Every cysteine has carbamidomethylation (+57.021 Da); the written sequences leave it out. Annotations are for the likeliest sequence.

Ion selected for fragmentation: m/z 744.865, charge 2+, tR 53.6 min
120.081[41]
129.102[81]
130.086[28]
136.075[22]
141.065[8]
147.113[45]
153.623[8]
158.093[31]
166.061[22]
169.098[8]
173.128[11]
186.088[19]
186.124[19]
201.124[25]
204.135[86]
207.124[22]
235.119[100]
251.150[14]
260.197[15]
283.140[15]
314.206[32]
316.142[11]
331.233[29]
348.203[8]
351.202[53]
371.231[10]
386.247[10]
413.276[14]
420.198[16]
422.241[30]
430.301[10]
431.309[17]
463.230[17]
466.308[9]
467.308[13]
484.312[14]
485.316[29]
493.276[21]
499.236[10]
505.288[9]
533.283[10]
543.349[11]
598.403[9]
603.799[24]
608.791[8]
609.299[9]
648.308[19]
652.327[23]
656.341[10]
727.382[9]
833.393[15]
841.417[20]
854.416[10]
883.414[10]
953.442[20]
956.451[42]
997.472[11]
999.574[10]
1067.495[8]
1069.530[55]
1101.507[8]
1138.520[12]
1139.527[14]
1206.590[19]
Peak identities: 120.08 (immonium F); 129.10 (y1-H2O+); 130.09 (y1-NH3+); 136.08 (immonium Y); 147.11 (y1+); 158.09 (a2+); 169.10 (AP internal); 186.09 (b2+); 186.12 (y2-H2O+); 204.14 (y2+); 207.12 (PH-CO internal); 235.12 (PH internal); 251.15 (HL internal); 283.14 (b3+); 348.20 (PHL internal); 351.20 (y3+); 420.20 (b4+); 422.24 (y4+); 463.23 (PHLD internal); 493.28 (y5+); 505.29 (a5+); 533.28 (b5+); 603.80 (y11++); 648.31 (b6+); 652.33 (y12++); 656.34 (y6+); 833.39 (b8+); 841.42 (y8+); 956.45 (y9+); 1067.50 (b10+); 1069.53 (y10+); 1138.52 (b11+); 1139.53 (b11+ isotope); 1206.59 (y11+)
Assignment: NAPHLDGQYAAFGK, 0.99
Calculated mass: 1487.7157 Da | Backbone bonds with an ion: 11 of 13

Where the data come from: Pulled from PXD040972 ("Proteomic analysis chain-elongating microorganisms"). The enzyme used for digestion was trypsin. Data were collected with HCD fragmentation on Q Exactive.